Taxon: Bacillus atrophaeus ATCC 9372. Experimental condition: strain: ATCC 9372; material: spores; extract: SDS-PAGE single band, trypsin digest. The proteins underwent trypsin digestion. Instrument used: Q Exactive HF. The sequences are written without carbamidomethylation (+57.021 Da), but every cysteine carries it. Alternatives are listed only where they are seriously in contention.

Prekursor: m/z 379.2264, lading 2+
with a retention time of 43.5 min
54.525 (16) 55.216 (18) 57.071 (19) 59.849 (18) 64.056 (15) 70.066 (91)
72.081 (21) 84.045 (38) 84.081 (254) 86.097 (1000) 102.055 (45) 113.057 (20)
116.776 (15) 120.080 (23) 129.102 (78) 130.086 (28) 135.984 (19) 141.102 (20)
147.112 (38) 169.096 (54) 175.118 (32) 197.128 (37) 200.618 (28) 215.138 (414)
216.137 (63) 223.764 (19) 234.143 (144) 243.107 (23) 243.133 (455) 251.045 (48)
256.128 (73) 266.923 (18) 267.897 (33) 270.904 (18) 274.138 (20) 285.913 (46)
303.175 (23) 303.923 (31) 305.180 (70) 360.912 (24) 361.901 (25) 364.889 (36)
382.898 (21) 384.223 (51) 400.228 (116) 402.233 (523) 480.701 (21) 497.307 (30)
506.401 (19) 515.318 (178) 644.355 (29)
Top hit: LEIPASK [0.50] / IEIPASK [0.50]
Peak assignments for the leading candidate: 70.07 is imm(P); 84.05 is imm(E-H2O); 84.08 is imm(K-NH3); 86.10 is imm(L/I); 102.06 is imm(E); 129.10 is y1-H2O; 130.09 is y1-NH3; 141.10 is internal PA-CO; 147.11 is y1; 169.10 is internal PA; 215.14 is a2; 216.14 is y2-H2O; 234.14 is y2; 243.13 is b2; 256.13 is internal PAS; 305.18 is y3; 384.22 is y4-H2O; 402.23 is y4; 497.31 is y5-H2O; 515.32 is y5; 644.36 is y6